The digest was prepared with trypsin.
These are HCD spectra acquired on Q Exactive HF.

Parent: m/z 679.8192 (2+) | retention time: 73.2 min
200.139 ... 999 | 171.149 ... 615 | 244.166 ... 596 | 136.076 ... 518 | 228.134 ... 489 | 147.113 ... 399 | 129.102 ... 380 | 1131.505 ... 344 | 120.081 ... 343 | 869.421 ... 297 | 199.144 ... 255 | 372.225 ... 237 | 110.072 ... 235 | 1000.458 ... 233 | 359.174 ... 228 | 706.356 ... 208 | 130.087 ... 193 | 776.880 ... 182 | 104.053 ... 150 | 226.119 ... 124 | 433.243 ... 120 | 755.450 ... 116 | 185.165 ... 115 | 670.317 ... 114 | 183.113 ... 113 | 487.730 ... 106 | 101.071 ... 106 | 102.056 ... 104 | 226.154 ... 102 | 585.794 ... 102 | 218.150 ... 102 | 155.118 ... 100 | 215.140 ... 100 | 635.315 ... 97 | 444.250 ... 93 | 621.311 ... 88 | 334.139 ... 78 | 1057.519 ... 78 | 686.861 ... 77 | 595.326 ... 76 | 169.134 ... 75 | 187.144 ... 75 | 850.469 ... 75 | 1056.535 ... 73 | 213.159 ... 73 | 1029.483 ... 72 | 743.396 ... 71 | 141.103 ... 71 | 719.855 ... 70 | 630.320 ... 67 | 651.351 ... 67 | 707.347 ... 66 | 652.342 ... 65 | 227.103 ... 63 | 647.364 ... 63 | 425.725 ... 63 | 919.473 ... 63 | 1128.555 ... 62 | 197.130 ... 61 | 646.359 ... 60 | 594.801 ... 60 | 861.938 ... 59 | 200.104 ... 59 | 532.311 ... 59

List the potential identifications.
NIMMYACVNATK
Est. probability: 0.99
Could also be: none

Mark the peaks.
104.05: imm M
129.10: y1-H2O
130.09: y1-NH3
136.08: imm Y
147.11: y1
200.14: a2
228.13: b2
359.17: b3
433.24: y4
532.31: y5
635.32: y6
706.36: y7
869.42: y8
1000.46: y9
1131.51: y10

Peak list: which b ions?
b2 and b3.

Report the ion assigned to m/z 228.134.
The peak at m/z 228.134 is the ion b2, which here means the first 2 residues (NI), charge 1+.

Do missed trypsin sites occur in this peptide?
No site was missed.